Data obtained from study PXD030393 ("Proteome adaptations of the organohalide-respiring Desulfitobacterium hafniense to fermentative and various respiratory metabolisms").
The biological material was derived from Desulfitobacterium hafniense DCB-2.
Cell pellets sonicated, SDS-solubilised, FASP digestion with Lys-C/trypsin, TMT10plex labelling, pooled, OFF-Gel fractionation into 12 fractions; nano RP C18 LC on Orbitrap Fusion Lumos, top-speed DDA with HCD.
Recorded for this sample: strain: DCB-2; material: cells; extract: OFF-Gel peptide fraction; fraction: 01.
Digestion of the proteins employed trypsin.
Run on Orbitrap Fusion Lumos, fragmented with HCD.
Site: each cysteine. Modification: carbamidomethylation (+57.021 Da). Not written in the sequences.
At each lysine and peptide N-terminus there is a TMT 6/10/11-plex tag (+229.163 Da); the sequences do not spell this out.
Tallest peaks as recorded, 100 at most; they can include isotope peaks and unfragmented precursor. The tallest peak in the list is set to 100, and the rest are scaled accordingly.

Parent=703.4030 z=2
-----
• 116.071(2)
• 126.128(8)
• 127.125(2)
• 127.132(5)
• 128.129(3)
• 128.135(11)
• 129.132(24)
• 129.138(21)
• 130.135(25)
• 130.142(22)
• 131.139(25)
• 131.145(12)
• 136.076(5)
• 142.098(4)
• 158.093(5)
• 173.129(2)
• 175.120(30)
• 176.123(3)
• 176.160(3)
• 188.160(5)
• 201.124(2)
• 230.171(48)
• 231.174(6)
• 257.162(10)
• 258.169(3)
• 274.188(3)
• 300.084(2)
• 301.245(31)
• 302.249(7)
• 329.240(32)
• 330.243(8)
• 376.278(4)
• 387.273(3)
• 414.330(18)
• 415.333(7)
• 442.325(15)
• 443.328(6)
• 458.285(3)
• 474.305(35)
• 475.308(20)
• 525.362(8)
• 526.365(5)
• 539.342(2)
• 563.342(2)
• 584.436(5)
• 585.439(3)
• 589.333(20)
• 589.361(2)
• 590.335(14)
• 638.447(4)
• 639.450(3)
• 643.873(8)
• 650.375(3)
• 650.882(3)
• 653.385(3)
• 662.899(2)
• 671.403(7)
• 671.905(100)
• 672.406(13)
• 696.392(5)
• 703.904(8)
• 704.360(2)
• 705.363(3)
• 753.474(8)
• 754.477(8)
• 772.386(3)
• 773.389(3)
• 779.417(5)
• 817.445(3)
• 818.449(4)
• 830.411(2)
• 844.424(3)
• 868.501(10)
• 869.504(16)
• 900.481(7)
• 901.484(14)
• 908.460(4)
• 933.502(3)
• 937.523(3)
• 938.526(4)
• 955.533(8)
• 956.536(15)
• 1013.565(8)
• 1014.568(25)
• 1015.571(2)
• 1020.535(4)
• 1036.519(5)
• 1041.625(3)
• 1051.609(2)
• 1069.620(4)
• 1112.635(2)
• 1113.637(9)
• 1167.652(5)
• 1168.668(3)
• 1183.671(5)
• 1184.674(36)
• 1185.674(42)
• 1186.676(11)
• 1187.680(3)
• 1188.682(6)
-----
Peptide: VIM(ox)IDDSIVR
P(correct): 0.99
Chemical formula: C58[13C]4H109N14[15N]O19S; Theoretical neutral mass: 1404.7849 Da; Mass error: +4.6 ppm; Share of listed intensity explained: 55%; Backbone bonds with an ion: 8 of 9; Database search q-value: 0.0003; Organism: Desulfitobacterium hafniense; Neutral mass: 1404.791 Da; Residues whose order the peaks leave open: I4-D5
Peak assignments: 126.128 (reporter) | 127.125 (reporter) | 127.132 (reporter) | 128.129 (reporter) | 128.135 (reporter) | 129.132 (reporter) | 129.138 (reporter) | 130.135 (reporter) | 130.142 (reporter) | 131.139 (reporter) | 131.145 (reporter) | 158.093 (y1-NH3) | 175.120 (y1) | 176.123 (y1 isotope) | 230.171 (intact tag) | 231.174 (intact tag isotope) | 257.162 (y2-NH3) | 274.188 (y2) | 301.245 (a1) | 302.249 (a1 isotope) | 329.240 (b1) | 330.243 (b1 isotope) | 387.273 (y3) | 414.330 (a2) | 415.333 (a2 isotope) | 442.325 (b2) | 443.328 (b2 isotope) | 474.305 (y4) | 475.308 (y4 isotope) | 525.362 (b3-CH4SO) | 526.365 (b3-CH4SO isotope) | 589.333 (y5) | 589.361 (b3) | 590.335 (y5 isotope) | 638.447 (b4-CH4SO) | 639.450 (b4-CH4SO isotope) | 671.403 (p-CH4SO++) | 753.474 (b5-CH4SO) | 817.445 (y7) | 868.501 (b6-CH4SO) | 900.481 (y8-CH4SO) | 955.533 (b7-CH4SO) | 1013.565 (y9-CH4SO)